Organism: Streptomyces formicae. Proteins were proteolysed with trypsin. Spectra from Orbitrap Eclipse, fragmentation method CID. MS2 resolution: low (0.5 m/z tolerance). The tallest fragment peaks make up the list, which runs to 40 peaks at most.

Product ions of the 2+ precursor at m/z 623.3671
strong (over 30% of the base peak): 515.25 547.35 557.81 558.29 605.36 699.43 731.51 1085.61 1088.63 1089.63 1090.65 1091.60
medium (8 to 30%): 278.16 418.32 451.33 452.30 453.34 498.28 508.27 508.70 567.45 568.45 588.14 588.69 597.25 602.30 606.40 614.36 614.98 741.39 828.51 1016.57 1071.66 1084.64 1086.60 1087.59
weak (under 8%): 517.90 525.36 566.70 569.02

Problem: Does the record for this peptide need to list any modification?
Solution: Reportable modification: yes; a TMTpro tag on the N-terminus.

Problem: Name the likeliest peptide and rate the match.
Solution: [TMTpro]-LEAIPGWR
P(correct): 0.98

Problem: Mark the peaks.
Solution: b1 or y3 at 418.32, y4-NH3 at 498.28, y4 at 515.25, b2 at 547.35, precursor-H2O++ at 614.36, y6 at 699.43, b4 at 731.51, b5 or y7 at 828.51, b7 at 1071.66

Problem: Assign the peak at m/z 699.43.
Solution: What appears at m/z 699.43 is y6, namely the last 6 residues (AIPGWR), charge 1+.